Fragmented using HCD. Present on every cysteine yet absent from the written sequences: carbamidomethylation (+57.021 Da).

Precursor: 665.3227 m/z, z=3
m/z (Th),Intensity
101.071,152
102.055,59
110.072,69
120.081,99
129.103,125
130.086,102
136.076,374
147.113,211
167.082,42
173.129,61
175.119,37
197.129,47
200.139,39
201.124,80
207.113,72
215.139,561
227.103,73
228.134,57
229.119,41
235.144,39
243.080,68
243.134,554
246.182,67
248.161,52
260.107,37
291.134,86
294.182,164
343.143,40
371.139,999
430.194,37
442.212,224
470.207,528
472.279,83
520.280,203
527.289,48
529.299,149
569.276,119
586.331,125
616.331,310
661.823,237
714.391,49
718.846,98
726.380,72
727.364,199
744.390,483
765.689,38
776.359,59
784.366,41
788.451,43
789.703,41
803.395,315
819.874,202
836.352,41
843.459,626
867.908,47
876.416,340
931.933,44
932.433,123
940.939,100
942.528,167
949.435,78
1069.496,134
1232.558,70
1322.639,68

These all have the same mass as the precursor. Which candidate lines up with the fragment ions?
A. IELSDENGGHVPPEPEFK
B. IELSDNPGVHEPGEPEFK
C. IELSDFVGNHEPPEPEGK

B fits best. Matched b and y ions by option: 9 for A, 14 for B and 7 for C.

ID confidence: 0.99
Peak labels: 102.055 immonium E, 110.072 immonium H, 120.081 immonium F, 129.103 y(1)-H2O, 130.086 y(1)-NH3, 147.113 y(1), 215.139 a(2), 243.134 b(2), 294.182 y(2), 430.194 LSDN internal, 520.280 y(4), 661.823 y(12)++, 718.846 y(13)++, 776.359 y(14)++, 803.395 y(7), 819.874 y(15)++, 867.908 y(16)-NH3++, 876.416 y(16)++, 931.933 y(17)-H2O++, 932.433 y(8), 940.939 y(17)++, 1069.496 y(9), 1322.639 y(12)